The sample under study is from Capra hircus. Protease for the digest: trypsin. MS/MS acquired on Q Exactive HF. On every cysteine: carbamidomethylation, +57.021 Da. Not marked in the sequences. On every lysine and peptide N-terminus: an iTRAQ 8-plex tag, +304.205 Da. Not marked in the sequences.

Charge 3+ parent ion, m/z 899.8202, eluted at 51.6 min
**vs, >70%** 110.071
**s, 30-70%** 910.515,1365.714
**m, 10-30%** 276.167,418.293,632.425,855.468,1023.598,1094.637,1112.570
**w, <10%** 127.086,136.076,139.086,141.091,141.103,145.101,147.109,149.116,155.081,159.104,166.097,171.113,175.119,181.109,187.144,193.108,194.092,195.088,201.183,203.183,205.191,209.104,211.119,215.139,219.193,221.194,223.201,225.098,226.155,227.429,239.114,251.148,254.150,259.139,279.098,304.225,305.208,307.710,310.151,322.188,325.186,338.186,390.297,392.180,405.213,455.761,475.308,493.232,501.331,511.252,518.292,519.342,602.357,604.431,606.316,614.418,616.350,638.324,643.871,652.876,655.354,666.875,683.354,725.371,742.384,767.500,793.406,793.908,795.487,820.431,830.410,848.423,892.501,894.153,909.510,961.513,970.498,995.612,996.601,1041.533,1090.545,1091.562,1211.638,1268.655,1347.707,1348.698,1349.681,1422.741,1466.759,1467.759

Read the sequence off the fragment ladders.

For the precursor at m/z 899.8202 in charge state 3+, the neutral mass is 2696.439 Da.

Beginning at water plus a proton (19.018), read the y ions from the C-terminus:
y1 175.119: +156.101 = R
y2 276.167: +101.048 = T
y3 405.213: +129.046 = E
y4 518.292: +113.079 = L/I
y5 655.354: +137.062 = H
y6 742.384: +87.030 = S
y7 855.468: +113.084 = L/I
y8 970.498: +115.030 = D
y9 1041.533: +71.035 = A
y10 1112.570: +71.037 = A
y11 1211.638: +99.068 = V
y12 1268.655: +57.017 = G
y13 1365.714: +97.059 = P
y14 1466.759: +101.045 = T
Intact peptide (MH+) less the final y ion: 1230.69 = unidentified residues

b ions read from the N-terminal end; the starting point is a proton (1.007):
b1 418.293: +417.286 = L/I with the terminal +304.21
b2 519.342: +101.049 = T
b3 632.425: +113.083 = L/I
b4 795.487: +163.062 = Y
b5 910.515: +115.028 = D
b6 1023.598: +113.083 = L/I
b7 1094.637: +71.039 = A

Between the cleavages of b 1094.637 and y 1466.759, by the precursor mass: 137.06 = H

Peptide: LTLYDIAHTPGVAADLSHIETR | calculated mass: 2696.444 Da. Note that the steps do not separate L from I.

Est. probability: 99%
Fragment ions:
- immonium H, 110.071
- b_5, 910.515
- y_13, 1365.714
- b_7, 1094.637
- y_7, 855.468
- b_1, 418.293
- b_6, 1023.598
- b_3, 632.425
- y_2, 276.167
- y_10, 1112.570
- b_2, 519.342
- internal-HT, 239.114
- internal-PG, 155.081
- y_9, 1041.533
- b_4, 795.487
- internal-AH, 209.104
- y_6, 742.384
- immonium Y, 136.076
- y_12, 1268.655
- b_2-H2O, 501.331
- y_8, 970.498
- y_1, 175.119
- internal-PGV, 254.150
- internal-YD, 279.098
- y_13-NH3, 1348.698
- b_3-H2O, 614.418
- y_14 iso1, 1467.759
- y_5, 655.354
- internal-AH-CO, 181.109
- internal-AHT, 310.151
- y_14, 1466.759
- internal-LYD, 392.180
- b_9^2, 666.875
- y_15-NH3^2, 793.908
- a_1, 390.297
- a_6, 995.612
- internal-PGVAAD, 511.252
- internal-HT-CO, 211.119
- y_11, 1211.638
- y_3, 405.213
- internal-PGVA, 325.186
- y_15-H2O^2, 793.406
- y_4, 518.292
- internal-TL, 215.139
- y_13^2, 683.354
- prec-NH3^3, 894.153
- b_8^2, 616.350
- a_3, 604.431
- internal-SH, 225.098
- a_4, 767.500
- y_11^2, 606.316
- internal-HI, 251.148
- y_13-H2O, 1347.707
- internal-IAH, 322.188
- internal-PG-CO, 127.086
- b_5-H2O, 892.501
- y_5-NH3, 638.324
- y_2-NH3, 259.139
- internal-VA, 171.113
- internal-TL-CO, 187.144